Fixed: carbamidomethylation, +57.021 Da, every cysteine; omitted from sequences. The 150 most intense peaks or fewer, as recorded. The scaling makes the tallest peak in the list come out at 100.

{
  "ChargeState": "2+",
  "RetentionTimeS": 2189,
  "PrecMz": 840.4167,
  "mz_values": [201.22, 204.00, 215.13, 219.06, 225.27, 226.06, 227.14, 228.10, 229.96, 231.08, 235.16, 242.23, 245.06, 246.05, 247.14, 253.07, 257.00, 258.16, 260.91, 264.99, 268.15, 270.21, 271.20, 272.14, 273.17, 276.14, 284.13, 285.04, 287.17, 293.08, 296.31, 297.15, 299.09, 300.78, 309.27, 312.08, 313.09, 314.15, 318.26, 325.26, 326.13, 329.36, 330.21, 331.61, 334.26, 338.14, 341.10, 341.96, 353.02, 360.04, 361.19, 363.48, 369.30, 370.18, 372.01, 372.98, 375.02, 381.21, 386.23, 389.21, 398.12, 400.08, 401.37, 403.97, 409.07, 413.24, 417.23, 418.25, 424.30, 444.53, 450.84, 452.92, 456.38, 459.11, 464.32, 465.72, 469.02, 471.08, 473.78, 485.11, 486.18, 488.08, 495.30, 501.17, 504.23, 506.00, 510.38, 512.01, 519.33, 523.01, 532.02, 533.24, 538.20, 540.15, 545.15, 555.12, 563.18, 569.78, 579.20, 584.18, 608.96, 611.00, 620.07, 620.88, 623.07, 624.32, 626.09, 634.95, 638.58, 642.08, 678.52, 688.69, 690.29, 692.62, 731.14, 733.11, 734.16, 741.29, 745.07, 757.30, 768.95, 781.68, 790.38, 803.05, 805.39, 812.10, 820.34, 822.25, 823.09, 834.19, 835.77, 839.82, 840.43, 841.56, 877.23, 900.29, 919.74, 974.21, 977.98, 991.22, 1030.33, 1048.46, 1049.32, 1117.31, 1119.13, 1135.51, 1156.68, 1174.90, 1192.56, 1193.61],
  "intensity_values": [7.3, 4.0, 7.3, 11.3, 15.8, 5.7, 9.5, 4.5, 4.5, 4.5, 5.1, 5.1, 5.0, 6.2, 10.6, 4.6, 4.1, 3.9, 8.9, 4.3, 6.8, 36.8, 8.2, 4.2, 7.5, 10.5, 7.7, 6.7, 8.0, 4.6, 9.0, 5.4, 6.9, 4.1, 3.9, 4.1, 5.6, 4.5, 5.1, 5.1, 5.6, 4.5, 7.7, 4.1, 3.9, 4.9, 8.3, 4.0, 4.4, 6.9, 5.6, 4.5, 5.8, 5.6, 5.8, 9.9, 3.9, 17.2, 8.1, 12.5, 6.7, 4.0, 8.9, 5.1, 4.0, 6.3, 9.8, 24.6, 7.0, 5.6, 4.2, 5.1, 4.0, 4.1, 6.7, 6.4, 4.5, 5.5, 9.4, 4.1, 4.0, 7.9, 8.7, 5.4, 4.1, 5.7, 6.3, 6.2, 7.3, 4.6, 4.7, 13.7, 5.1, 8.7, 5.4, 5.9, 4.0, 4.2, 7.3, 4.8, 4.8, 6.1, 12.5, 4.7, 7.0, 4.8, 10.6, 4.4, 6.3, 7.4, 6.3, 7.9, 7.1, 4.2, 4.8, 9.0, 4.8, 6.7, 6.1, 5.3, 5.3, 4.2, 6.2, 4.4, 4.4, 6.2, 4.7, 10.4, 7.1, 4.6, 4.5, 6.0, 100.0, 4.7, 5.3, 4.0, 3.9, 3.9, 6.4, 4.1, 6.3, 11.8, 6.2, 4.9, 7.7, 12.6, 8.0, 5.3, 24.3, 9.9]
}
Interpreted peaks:
y2 +EK	276.14
y4 +AA	418.25
y5 +D	533.24
y8 +SLS	820.34
y11 +GNG	1048.46
y12 +S	1135.51
y13 +G	1192.56
b3 +GIV	270.21
b4 +F	417.23
a3	242.23
a4	389.21
y11 13C	1049.32
y13 13C	1193.61
Sequences that fit:
- GIVFAGSGNGSLSDAAEK | near certain
Modified residues: none
Theoretical neutral mass: 1678.8162 Da
Precursor error: +1.6 ppm
Share of listed intensity explained: 16%
Protein's organism: Bacillus subtilis
Observed mass: 1678.819 Da
Order not fixed by the main ion series: G1-V3, G8-G10, S11-S13, E17-K18

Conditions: Sample source (organism): Bacillus subtilis subsp. subtilis NCIB 3610 = ATCC 6051 = DSM 10. Time-resolved study of metabolic remodeling during pellicle biofilm development in Bacillus subtilis, combining metabolomics, transcriptomics and proteomics. Biofilm cells were sampled at time points from 8 to 32 hours of growth; these runs are proteomic analyses of late biofilm time points. Conditions of this sample: strain: NCIB 3610; material: pellicle biofilm cells; time: 28 h. Proteins were subjected to digestion with trypsin. Note that fragmentation was by HCD. Fragment m/z values are accurate only to about 0.5.